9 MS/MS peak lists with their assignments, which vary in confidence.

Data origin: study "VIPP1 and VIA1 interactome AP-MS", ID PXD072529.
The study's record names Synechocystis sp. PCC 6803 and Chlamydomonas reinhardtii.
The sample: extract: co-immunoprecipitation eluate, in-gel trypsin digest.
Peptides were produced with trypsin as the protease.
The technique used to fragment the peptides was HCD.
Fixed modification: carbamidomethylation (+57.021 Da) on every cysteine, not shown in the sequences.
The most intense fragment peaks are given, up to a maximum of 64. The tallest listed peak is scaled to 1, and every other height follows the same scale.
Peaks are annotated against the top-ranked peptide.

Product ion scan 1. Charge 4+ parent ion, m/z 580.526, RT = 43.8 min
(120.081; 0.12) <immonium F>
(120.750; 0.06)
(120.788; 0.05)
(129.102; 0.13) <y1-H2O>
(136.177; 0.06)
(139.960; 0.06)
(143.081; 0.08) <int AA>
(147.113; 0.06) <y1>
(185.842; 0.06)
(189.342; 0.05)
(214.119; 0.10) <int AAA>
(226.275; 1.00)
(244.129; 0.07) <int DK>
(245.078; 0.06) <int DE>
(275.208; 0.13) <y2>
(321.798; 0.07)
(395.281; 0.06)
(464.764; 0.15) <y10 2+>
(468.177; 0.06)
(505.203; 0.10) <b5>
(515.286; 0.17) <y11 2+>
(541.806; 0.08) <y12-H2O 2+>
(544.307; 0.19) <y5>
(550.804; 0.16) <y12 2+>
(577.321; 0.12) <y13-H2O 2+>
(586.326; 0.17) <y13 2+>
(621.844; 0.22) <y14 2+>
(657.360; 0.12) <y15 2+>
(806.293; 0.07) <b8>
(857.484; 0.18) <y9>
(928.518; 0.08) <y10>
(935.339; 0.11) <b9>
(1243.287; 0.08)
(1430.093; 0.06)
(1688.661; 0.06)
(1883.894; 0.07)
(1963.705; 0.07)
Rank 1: FGGN(+0.98)QADDEAAAAATAGGAKPGDKK 65%; else FGGNQ(+0.98)ADDEAAAAATAGGAKPGDKK 25%
Source protein: methionine--tRNA ligase (CHLRE_02g087950v5, A0A2K3E124) | Neutral mass: 2318.075 Da

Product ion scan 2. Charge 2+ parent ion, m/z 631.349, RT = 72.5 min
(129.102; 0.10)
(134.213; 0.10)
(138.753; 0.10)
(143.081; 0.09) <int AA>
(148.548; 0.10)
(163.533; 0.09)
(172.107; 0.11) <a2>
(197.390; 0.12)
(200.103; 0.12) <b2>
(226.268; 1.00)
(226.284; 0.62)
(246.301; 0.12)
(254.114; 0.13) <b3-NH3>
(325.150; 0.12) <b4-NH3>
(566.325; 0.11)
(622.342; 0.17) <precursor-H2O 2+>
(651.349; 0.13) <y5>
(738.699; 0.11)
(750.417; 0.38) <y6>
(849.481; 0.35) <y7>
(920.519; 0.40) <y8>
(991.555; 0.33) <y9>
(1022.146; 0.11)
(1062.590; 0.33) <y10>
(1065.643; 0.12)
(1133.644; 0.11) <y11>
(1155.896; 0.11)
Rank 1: QAAAAVVM(+31.99)TLVR 85%; else something else 15%
Molecular formula: C53H96N16O17S | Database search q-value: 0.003 | Neutral mass: 1260.683 Da

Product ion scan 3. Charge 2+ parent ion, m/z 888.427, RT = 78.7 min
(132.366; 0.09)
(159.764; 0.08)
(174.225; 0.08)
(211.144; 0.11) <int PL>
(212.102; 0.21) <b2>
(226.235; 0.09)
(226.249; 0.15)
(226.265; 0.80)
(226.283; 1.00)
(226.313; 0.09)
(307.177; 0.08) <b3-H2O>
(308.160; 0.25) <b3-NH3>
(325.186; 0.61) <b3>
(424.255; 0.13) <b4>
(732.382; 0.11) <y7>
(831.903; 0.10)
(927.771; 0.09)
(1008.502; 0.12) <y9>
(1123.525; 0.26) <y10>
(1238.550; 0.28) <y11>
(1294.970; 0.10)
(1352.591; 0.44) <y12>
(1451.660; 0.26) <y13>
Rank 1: NPLVNN(+0.98)DFENAEGLTK 90%
Molecular formula: C76H118N20O29 | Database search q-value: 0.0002 | Source protein: Small ribosomal subunit protein uS3c (rps3, Q08365) | Neutral mass: 1774.839 Da

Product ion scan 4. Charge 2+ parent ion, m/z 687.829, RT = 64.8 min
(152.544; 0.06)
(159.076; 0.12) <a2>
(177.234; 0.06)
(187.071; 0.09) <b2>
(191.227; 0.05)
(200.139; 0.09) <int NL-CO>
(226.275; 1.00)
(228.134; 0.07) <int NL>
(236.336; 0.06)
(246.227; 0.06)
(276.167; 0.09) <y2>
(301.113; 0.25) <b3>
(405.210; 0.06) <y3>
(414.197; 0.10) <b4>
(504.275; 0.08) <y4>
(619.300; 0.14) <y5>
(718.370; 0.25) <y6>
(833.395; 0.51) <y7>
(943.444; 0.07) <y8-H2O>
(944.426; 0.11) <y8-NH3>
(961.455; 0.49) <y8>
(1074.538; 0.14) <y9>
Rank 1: N(+0.98)ANLQDVDVETR 95%
Molecular formula: C55H91N17O24 | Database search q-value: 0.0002 | Neutral mass: 1373.643 Da

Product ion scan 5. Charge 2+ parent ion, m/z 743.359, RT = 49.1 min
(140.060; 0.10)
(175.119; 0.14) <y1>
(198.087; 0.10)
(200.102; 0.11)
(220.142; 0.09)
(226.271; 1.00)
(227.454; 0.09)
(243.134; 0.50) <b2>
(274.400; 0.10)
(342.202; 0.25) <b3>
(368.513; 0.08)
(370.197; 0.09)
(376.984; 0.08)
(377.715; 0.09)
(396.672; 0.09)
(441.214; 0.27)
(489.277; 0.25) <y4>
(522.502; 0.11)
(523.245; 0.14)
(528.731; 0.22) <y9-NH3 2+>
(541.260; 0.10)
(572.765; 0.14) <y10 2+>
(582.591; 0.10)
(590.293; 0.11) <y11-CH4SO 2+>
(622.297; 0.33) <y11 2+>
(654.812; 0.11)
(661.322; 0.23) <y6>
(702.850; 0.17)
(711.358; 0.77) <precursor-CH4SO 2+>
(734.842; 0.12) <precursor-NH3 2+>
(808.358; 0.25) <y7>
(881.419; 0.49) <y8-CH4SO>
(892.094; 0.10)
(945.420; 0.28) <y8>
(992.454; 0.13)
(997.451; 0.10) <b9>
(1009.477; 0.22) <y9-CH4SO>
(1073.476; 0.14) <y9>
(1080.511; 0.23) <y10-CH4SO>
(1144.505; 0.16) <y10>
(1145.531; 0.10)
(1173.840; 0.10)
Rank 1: LEVAQHM(+15.99)GDNTVR 99%
Molecular formula: C60H100N20O22S | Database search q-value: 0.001 | Source protein: ATP synthase subunit beta, mitochondrial (ATP2, P38482) | Neutral mass: 1484.703 Da

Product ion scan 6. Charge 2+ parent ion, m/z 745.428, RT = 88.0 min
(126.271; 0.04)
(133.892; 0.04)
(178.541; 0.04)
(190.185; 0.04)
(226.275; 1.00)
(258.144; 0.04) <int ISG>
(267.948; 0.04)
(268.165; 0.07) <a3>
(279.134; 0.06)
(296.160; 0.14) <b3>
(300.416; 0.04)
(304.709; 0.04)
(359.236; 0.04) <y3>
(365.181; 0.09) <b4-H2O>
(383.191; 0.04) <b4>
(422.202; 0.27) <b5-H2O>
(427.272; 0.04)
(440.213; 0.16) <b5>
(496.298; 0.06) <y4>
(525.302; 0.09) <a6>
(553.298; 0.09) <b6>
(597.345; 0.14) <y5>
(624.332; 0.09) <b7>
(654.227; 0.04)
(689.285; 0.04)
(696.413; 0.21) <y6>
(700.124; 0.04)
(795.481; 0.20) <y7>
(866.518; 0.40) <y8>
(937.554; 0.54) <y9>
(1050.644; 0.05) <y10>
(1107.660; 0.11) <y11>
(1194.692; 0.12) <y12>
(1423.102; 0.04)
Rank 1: (-18.01)-EAISGLAAVVTHLAR 70%; else something else 30%
Neutral mass: 1488.841 Da

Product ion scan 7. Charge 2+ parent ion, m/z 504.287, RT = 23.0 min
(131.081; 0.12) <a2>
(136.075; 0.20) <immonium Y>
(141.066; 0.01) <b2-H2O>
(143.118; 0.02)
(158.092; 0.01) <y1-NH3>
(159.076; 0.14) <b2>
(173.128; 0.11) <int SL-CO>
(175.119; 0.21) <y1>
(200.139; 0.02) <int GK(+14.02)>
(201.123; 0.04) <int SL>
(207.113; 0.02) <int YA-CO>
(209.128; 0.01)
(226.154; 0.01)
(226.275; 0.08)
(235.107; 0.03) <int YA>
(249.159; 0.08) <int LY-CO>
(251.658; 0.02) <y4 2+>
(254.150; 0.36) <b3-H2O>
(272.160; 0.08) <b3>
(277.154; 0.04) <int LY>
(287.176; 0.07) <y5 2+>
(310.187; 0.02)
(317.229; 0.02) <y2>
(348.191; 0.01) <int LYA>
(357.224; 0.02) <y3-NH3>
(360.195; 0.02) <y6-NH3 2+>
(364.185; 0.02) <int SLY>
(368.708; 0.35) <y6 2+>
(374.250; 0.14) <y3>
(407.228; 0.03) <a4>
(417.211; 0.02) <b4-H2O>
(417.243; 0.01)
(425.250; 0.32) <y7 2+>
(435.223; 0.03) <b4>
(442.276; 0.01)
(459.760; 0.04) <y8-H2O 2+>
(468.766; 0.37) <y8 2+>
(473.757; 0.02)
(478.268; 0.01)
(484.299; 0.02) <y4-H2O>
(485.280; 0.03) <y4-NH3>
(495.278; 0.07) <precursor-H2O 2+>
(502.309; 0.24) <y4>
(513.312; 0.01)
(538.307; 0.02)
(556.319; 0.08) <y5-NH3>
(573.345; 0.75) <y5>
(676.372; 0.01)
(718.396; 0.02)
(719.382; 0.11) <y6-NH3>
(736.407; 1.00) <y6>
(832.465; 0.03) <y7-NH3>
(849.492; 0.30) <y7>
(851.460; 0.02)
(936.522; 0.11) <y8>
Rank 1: ASLYAQGK(+14.02)R 90%
Molecular formula: C44H74N14O13 | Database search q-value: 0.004 | Source protein: Large ribosomal subunit protein eL42 (RPL44, P49213) | Neutral mass: 1006.559 Da

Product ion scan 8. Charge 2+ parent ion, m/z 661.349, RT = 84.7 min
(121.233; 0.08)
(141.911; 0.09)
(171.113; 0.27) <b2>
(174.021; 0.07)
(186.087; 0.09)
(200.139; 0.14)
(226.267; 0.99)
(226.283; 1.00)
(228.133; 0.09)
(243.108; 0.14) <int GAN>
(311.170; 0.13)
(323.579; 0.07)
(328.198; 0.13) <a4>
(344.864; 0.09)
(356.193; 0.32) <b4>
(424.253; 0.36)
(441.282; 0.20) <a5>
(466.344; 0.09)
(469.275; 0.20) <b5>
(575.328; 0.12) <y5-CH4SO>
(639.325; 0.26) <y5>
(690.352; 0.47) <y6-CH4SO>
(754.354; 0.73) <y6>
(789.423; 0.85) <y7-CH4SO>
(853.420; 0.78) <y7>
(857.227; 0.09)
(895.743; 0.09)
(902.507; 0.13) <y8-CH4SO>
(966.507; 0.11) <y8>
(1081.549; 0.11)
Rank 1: LGANIVN(+0.98)GLFM(+15.99)R 90%
Molecular formula: C58H96N16O17S | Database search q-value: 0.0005 | Source protein: Geranylgeranyl diphosphate reductase, chloroplastic (CHLRE_01g050950v5, A8HNE8) | Neutral mass: 1320.683 Da

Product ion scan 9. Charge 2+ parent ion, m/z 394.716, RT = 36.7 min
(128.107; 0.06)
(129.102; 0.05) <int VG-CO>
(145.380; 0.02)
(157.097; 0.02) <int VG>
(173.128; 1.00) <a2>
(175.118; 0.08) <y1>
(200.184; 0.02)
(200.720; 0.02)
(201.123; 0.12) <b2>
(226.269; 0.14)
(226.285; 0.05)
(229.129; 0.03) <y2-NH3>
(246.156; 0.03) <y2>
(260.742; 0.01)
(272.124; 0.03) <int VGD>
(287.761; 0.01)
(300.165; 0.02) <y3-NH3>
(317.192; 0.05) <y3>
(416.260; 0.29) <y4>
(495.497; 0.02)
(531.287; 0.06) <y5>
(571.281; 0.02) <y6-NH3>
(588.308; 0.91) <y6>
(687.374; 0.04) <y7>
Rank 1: TVGDVAAR 99%
Molecular formula: C32H57N11O12 | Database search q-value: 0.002 | Source protein: Iron-sulfur cluster biosynthesis family (CHLRE_07g338350v5, A0A2K3DKE5) | Neutral mass: 787.417 Da